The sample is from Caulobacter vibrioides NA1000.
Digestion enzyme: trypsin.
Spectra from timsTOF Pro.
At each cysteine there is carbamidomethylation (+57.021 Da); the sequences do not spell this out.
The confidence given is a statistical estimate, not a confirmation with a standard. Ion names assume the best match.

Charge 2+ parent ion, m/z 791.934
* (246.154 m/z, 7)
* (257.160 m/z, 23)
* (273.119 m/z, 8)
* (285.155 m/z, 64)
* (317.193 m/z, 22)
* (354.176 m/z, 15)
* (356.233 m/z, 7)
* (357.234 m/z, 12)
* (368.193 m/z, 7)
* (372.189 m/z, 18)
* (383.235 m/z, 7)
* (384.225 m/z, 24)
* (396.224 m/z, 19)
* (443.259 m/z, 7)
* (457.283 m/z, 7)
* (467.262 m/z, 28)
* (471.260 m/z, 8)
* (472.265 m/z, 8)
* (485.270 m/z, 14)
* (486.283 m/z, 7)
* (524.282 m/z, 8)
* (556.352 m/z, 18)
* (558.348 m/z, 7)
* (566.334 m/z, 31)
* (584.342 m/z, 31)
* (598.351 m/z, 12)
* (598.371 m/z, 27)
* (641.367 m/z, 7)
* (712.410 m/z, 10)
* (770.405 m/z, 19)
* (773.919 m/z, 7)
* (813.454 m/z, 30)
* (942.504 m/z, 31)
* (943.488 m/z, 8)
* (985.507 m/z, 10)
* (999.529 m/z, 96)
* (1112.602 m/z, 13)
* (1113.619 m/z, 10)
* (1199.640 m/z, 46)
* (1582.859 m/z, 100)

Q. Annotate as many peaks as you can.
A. y2 +AR (246.154); y3 +A (317.193); y6 +PAL (598.371); y7 +N (712.410); y8 +T (813.454); y9 +E (942.504); y10 +G (999.529); y11 +L (1112.602); y12 +S (1199.640); b4 (285.155); b5 +V (384.225); b6 +S (471.260); b7 +L (584.342); b8 +G (641.367); b9 +E (770.405); b11 +TN (985.507); b7-H2O (566.334); a4 (257.160); a6 (443.259); prec (1582.859); NPAL internal (396.224)

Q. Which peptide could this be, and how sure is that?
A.
* VGGAVSLGETNPALAAR, 99%

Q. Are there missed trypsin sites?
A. None were missed.